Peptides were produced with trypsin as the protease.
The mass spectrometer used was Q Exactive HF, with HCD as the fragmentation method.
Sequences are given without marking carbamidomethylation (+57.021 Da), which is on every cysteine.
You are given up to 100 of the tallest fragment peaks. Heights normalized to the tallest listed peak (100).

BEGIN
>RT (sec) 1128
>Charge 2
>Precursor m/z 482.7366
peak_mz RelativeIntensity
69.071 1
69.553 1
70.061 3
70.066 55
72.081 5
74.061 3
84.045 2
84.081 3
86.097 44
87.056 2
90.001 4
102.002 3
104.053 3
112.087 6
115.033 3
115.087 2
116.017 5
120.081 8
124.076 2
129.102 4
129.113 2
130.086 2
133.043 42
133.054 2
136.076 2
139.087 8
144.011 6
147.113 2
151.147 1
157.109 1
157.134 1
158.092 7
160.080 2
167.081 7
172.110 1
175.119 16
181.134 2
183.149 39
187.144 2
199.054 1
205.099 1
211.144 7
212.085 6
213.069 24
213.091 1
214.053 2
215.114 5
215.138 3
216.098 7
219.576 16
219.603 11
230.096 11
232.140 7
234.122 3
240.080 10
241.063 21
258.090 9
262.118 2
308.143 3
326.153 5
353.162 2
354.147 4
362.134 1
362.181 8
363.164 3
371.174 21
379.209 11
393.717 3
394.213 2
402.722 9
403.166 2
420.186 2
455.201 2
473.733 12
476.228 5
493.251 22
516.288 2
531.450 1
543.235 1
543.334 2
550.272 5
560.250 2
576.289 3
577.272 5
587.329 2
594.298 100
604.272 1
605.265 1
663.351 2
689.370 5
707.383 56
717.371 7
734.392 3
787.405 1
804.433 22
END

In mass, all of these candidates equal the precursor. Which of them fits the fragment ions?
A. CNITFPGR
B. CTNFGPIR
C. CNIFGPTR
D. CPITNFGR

Final answer: D, CPITNFGR. The counts of b and y ions that match are 4 for A, 3 for B, 3 for C and 10 for D.

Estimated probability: 99%
Identified fragments: 175.119 (y1+ +R) | 232.140 (y2+ +G) | 379.209 (y3+ +F) | 493.251 (y4+ +N) | 594.298 (y5+ +T) | 707.383 (y6+ +I) | 804.433 (y7+ +P) | 402.722 (y7++) | 258.090 (b2+ +CP) | 371.174 (b3+ +I) | 157.109 (y1-H2O+) | 158.092 (y1-NH3+) | 215.114 (y2-NH3+) | 362.181 (y3-NH3+) | 476.228 (y4-NH3+) | 576.289 (y5-H2O+) | 577.272 (y5-NH3+) | 689.370 (y6-H2O+) | 787.405 (y7-NH3+) | 393.717 (y7-H2O++) | 240.080 (b2-H2O+) | 353.162 (b3-H2O+) | 133.043 (a1+) | 230.096 (a2+) | 473.733 (p-H2O++) | 183.149 (internal PI-CO) | 187.144 (internal IT-CO) | 211.144 (internal PI) | 215.138 (internal IT) | 216.098 (internal TN) | 234.122 (internal NF-CO) | 262.118 (internal NF) | 363.164 (internal TNF) | 420.186 (internal TNFG) | 70.066 (imm. P) | 74.061 (imm. T) | 86.097 (imm. L/I) | 87.056 (imm. N) | 112.087 (imm. R-NH3) | 120.081 (imm. F) | 129.113 (imm. R)